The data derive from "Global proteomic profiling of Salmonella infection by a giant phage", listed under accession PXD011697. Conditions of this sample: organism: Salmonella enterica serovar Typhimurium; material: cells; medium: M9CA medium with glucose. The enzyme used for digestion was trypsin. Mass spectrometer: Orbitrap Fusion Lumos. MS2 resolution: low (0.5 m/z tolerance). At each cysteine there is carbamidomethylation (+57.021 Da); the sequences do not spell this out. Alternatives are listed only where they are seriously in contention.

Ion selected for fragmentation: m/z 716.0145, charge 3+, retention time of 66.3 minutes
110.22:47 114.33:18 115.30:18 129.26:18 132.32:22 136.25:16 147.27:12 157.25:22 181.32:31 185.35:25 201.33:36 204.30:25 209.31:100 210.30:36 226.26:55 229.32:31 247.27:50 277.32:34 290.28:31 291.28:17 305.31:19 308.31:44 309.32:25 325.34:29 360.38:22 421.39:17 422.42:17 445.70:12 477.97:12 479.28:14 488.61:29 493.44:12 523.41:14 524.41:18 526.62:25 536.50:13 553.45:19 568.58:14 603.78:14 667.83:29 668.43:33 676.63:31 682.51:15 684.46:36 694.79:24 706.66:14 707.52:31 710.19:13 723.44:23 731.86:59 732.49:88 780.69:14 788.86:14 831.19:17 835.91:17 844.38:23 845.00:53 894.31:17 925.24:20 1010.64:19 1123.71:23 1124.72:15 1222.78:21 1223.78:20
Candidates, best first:
1. [+42.0106]-VYAGNEHNHAAQQPQVLDI: 75%
Neutral mass: 2145.022 Da
Explained peaks:
110.22,imm H
114.33,a1 or y1-H2O
132.32,y1
136.25,imm Y
247.27,y2
277.32,a2
305.31,b2
360.38,y3
488.61,b13 3+
568.58,b10 2+
603.78,b11 2+
667.83,b12 2+ or y12 2+
676.63,b6
684.46,y6
710.19,precursor-H2O 3+
731.86,b13 2+
780.69,b14 2+
844.38,b15 2+
894.31,b16 2+